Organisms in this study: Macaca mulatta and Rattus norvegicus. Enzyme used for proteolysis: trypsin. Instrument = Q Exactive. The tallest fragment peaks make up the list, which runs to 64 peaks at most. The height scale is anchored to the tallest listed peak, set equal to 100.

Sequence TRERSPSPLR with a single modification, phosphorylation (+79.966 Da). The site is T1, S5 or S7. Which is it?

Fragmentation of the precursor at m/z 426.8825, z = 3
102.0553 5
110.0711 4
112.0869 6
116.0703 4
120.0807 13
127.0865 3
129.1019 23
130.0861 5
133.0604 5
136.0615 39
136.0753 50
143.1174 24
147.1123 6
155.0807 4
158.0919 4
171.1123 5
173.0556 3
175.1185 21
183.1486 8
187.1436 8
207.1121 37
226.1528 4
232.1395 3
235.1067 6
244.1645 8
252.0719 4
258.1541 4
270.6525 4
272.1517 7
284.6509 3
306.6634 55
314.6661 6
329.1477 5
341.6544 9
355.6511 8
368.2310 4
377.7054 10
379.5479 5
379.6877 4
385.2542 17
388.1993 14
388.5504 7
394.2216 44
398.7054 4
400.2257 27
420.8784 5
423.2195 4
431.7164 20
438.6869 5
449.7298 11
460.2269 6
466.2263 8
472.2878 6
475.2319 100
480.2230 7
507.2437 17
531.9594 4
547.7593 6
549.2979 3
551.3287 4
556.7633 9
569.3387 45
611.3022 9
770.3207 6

S5 accounts for b5(2+) at 355.6511, y4 at 472.2878 and y5 at 569.3387, which S7 cannot do. For b2 at 258.1541 and b4(2+) at 272.1517, S5 gives a match and placement on T1 gives none. The modified residue is S5: TRERS[Phospho]PSPLR.

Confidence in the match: confident
Fragment ions: 306.6634 is b5-98(2+), 569.3387 is y5, 394.2216 is precursor-98(3+), 175.1185 is y1, 385.2542 is y3, 355.6511 is b5(2+), 272.1517 is b4(2+), 472.2878 is y4, 112.0869 is immonium R-17, 438.6869 is b7-18(2+), 102.0553 is immonium E, 420.8784 is precursor-18(3+), 551.3287 is y5-18, 158.0919 is y1-17, 368.2310 is y3-17, 258.1541 is b2, 398.7054 is b7-98(2+)